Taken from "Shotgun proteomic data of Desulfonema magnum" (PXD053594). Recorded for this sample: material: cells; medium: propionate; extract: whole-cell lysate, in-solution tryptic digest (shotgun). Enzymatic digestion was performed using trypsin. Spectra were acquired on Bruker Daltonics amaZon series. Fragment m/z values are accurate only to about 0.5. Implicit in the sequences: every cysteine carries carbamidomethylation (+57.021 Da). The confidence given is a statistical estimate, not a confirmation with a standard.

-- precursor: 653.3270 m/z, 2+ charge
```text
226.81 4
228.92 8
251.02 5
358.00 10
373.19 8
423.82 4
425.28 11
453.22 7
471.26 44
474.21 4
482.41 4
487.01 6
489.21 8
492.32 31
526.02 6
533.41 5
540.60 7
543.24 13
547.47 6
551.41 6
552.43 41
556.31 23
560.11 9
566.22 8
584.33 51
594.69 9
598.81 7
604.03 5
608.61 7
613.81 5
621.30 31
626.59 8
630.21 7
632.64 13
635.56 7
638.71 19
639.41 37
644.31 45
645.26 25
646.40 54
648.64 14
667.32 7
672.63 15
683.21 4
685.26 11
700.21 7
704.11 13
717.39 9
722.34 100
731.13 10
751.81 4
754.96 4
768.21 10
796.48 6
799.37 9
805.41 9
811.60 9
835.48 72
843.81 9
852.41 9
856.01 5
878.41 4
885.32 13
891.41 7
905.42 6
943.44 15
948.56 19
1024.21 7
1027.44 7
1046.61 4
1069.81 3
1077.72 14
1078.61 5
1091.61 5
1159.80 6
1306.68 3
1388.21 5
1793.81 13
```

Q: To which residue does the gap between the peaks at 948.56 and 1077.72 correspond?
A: The spacing comes out at 129.16. That corresponds to glutamate (E), residue mass 129.04.

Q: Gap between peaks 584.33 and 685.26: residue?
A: Subtraction gives 100.93, which matches the residue mass of threonine (T) (101.05).

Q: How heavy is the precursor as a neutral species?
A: 1304.639 Da = 2 × (m/z − 1.00728).

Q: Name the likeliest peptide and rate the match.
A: IDEIITETEDK
Match confidence: 0.99

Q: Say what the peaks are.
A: 722.34 y6; 835.48 y7; 584.33 b5; 644.31 precursor-H2O++; 471.26 b4; 492.32 y4; 621.30 y5; 948.56 y8; 1077.72 y9; 685.26 b6; 358.00 b3; 373.19 y3-H2O; 453.22 b4-H2O; 667.32 b6-H2O; 796.48 b7-H2O; 1078.61 y9 isotope; 474.21 y4-H2O